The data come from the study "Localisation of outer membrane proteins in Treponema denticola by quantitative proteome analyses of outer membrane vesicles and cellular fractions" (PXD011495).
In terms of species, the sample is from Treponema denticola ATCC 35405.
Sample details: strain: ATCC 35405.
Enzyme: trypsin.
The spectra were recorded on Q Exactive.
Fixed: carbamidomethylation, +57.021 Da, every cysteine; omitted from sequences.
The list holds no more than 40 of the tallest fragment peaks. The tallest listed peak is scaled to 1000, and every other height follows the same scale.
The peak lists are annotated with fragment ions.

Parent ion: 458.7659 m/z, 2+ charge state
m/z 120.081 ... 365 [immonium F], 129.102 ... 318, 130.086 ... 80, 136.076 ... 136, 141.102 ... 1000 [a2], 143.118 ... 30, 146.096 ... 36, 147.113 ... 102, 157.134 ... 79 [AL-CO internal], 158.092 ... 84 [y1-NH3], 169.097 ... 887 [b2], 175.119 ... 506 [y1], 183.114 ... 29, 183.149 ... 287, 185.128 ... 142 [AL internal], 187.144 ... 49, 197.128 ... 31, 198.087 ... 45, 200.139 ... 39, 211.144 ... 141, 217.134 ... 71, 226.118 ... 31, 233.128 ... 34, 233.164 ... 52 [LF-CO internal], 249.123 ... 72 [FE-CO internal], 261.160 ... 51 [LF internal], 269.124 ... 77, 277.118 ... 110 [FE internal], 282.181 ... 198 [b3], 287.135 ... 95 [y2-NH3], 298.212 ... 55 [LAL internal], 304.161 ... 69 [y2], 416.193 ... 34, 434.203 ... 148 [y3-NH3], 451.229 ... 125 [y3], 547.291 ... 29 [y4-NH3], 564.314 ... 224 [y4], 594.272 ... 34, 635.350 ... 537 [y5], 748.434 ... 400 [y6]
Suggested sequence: [+26.0157]-AALALFER
Confidence in the match: 85%
Precursor mass error: -0.6 ppm; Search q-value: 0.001; From protein: Phosphoribosylaminoimidazole-succinocarboxamide synthase (purC, Q73PW0); Residues: 181-188; Protein's organism: Treponema denticola; Measured neutral mass: 915.517 Da; Order not fixed by the main ion series: A1-A2